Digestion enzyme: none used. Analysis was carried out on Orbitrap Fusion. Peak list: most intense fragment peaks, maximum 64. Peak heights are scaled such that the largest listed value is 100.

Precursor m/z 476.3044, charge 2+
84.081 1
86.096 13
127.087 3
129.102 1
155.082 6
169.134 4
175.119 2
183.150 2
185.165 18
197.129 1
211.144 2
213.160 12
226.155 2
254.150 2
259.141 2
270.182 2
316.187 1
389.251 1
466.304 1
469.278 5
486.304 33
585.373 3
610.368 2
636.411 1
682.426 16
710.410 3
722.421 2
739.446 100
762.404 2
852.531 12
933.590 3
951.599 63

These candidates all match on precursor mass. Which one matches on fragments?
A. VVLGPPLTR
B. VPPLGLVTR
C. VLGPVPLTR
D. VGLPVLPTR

(C)

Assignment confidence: 0.99
Fragment assignments: 86.096 -> imm. L/I; 127.087 -> internal GP-CO; 155.082 -> internal GP; 169.134 -> internal PV-CO; 175.119 -> y1; 183.150 -> internal PL-CO; 185.165 -> a2; 197.129 -> internal PV; 211.144 -> internal PL; 213.160 -> b2; 254.150 -> internal GPV; 259.141 -> y2-NH3; 270.182 -> b3; 389.251 -> y3; 466.304 -> b5; 469.278 -> y4-NH3; 486.304 -> y4; 585.373 -> y5; 682.426 -> y6; 722.421 -> y7-NH3; 739.446 -> y7; 852.531 -> y8; 951.599 -> parent